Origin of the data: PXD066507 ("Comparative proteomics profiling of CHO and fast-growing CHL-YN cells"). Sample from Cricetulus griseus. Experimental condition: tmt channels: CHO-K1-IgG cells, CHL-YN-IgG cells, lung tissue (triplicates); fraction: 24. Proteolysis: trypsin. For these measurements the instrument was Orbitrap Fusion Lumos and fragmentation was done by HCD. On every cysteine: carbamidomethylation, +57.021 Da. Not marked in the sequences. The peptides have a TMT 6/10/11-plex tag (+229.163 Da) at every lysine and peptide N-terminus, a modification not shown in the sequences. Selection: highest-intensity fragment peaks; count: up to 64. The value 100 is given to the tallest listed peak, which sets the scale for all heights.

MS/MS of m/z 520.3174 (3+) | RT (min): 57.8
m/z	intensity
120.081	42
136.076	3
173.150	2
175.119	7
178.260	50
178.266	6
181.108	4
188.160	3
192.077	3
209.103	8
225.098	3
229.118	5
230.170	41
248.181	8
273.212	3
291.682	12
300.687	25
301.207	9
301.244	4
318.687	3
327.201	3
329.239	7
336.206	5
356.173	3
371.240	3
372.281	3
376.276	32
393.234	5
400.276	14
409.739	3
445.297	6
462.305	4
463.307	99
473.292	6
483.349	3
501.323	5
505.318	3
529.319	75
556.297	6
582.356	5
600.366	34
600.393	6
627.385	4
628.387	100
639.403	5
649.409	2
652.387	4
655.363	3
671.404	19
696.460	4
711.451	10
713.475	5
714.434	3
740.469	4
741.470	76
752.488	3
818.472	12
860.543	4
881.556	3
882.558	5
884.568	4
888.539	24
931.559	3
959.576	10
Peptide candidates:
* AVEVLFAHSK 99%
Precursor mass error: +1.2 ppm
Matched intensity: 80%
Species: Cricetulus griseus
Identified fragments: 628.387 b(4) | 463.307 y(2) | 741.470 b(5) | 529.319 b(3) | 120.081 Imm-F | 230.170 whole tag | 600.366 y(3) | 376.276 y(1) | 300.687 y(3)^2 | 888.539 b(6) | 671.404 y(4) | 400.276 b(2) | 291.682 y(3)-H2O^2 | 818.472 y(5) | 959.576 b(7) | 301.207 b(1) | 209.103 internal-AH | 445.297 y(2)-H2O | 600.393 a(4) | 501.323 a(3) | 713.475 a(5) | 582.356 y(3)-H2O | 336.206 y(4)^2 | 229.118 internal-VE | 181.108 internal-AH-CO | 860.543 a(6) | 372.281 a(2) | 931.559 y(6) | 225.098 internal-HS | 273.212 a(1) | 409.739 y(5)^2 | 356.173 internal-FAH | 327.201 y(4)-H2O^2